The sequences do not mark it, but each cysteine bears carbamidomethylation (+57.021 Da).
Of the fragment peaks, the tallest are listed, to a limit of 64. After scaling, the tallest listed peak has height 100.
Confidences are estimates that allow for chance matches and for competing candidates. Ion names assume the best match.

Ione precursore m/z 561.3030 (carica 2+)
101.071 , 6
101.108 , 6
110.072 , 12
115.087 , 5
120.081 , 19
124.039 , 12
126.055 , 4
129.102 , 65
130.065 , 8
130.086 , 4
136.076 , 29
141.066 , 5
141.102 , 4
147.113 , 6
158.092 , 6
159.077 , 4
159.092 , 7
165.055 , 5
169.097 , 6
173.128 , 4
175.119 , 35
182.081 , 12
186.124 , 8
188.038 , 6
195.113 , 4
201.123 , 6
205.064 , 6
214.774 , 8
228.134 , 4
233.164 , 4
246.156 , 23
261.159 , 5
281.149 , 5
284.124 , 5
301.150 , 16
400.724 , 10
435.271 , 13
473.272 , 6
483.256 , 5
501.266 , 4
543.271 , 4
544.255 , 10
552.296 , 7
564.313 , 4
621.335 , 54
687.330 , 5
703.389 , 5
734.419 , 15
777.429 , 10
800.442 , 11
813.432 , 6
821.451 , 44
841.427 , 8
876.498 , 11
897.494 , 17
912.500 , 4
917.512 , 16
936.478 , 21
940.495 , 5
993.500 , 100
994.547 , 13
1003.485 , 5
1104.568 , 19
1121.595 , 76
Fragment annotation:
y1	175.119
y3	435.271
y4	564.313
y5	621.335
y6	734.419
y7	821.451
y8	936.478
y9	993.500
b2	186.124
b3	301.150
b5	501.266
b7	687.330
y1-NH3	158.092
b2-NH3	169.097
b3-NH3	284.124
b5-H2O	483.256
a1	101.108
a5	473.272
precursor-H2O^2	552.296
precursor	1121.595
internal SI-CO	173.128
internal SI	201.123
internal FL-CO	233.164
internal FL	261.159
imm(F)	120.081
Rank 1: KGDSIGEFLR, 99%
Modifications: none; Elemental formula: C49H80N14O16; Calculated monoisotopic mass: 1120.5877 Da; Error: +3.4 ppm; Intensity explained: 54%; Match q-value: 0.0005; Protein match: Protein XAP5 CIRCADIAN TIMEKEEPER (LOC104247420, A0A1U7YSC9); Observed mass: 1120.591 Da; Residues the ladder does not order: F8-L9

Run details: The sample under study is from Nicotiana benthamiana. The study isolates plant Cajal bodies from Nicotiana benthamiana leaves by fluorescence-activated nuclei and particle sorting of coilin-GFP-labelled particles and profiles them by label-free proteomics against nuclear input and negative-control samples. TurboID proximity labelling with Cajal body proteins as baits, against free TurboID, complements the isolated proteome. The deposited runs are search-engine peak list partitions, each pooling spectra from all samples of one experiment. Sample details: material: leaf; extract: streptavidin-enriched biotinylated proteins; treatment: biotin labelling; method: Q Exactive HF, top7; pooled peak list. The digestion used trypsin. These are deconvoluted peaks, so an ion of higher charge, the precursor included, can appear at its 1+ m/z.